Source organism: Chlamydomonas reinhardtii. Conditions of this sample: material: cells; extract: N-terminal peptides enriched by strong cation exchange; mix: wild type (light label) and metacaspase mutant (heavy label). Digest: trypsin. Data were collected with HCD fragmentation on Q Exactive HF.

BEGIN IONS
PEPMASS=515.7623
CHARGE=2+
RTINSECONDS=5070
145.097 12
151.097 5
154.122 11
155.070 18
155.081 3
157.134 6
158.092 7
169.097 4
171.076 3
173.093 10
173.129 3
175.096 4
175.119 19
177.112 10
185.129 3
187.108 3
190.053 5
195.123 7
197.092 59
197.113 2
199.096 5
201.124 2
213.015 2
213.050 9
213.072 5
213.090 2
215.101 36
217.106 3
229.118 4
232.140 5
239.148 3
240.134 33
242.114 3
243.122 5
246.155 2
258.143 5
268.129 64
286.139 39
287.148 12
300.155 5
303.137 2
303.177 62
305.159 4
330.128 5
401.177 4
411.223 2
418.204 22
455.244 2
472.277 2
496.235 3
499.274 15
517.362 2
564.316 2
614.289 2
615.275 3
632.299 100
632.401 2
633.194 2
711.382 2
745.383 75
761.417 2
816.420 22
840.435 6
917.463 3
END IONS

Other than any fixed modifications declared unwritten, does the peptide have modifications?
Yes, it has acetylation on the N-terminus.

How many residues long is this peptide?
Residues: 10.

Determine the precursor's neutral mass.
Take the m/z, subtract 1.00728, multiply what remains by 2, and you get 1029.510 Da.

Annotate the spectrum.
y1+ +R = 175.119, y2+ +G = 232.140, y3+ +A = 303.177, y4+ +D = 418.204, y6+ +DV = 632.299, y7+ +L = 745.383, y8+ +A = 816.420, y9+ +T = 917.463, b2+ +[Acetyl]-AT = 215.101, b3+ +A = 286.139, y1-NH3+ = 158.092, y4-NH3+ = 401.177, y6-H2O+ = 614.289, y6-NH3+ = 615.275, b2-H2O+ = 197.092, b3-H2O+ = 268.129, b5-H2O+ = 496.235, a2+ = 187.108, a3+ = 258.143, int TA-CO = 145.097, int TA-H2O = 155.081, int AL-CO = 157.134, int TA = 173.093, int AL = 185.129, int LD-CO = 201.124, int LD = 229.118, int ALD = 300.155, int DVD = 330.128

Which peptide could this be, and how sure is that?
#1 [Acetyl]-ATALDVDAGR (confidence 99%)